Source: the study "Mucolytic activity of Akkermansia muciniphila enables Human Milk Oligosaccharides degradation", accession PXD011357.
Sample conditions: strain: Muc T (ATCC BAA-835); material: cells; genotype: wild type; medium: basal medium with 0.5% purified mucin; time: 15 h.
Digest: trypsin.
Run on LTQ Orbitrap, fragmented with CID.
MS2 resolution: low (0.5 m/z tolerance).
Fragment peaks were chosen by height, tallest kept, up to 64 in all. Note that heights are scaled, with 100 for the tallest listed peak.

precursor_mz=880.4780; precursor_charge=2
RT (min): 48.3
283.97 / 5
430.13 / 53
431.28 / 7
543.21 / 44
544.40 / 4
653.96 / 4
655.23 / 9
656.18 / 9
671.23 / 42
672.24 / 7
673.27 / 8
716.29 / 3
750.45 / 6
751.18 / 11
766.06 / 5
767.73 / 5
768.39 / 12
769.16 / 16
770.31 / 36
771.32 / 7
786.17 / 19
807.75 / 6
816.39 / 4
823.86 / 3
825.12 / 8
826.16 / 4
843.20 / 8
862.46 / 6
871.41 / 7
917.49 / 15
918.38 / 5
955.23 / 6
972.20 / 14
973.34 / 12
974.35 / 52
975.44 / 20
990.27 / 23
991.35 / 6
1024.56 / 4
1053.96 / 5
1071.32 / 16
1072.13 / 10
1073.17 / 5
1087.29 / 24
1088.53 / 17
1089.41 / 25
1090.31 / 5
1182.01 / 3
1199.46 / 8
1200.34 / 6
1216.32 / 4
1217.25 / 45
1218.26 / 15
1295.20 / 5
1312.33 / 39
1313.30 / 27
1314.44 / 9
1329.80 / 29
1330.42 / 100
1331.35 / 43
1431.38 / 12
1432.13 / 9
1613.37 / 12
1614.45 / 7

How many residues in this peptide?
16 amino acid residues.

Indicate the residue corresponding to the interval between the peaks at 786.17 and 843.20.
The spacing comes out at 57.03. That corresponds to glycine (G), residue mass 57.02.

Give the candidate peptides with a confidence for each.
#1 GATVTNELGFVQLPWK | 99%

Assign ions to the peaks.
430.13: y3 or b5
543.21: y4
544.40: y4 isotope
655.23: b7-H2O
656.18: b7-NH3
671.23: y5
672.24: y5 isotope
673.27: b7
716.29: y12++
766.06: y13++
768.39: b8-H2O
769.16: b8-NH3
770.31: y6
771.32: y6 isotope
786.17: b8
816.39: y14++
825.12: b9-H2O
843.20: b9
871.41: precursor-H2O++
917.49: y7
918.38: y7 isotope
972.20: b10-H2O
974.35: y8
975.44: y8 isotope
990.27: b10
991.35: b10 isotope
1071.32: b11-H2O
1072.13: b11-H2O isotope
1087.29: y9
1089.41: b11
1090.31: b11 isotope
1199.46: b12-H2O or y10-NH3
1216.32: y10
1217.25: b12
1218.26: b12 isotope
1330.42: y11 or b13
1431.38: y12

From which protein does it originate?
Phenylalanine--tRNA ligase beta subunit (pheT, B2UP38), residues 428 to 443.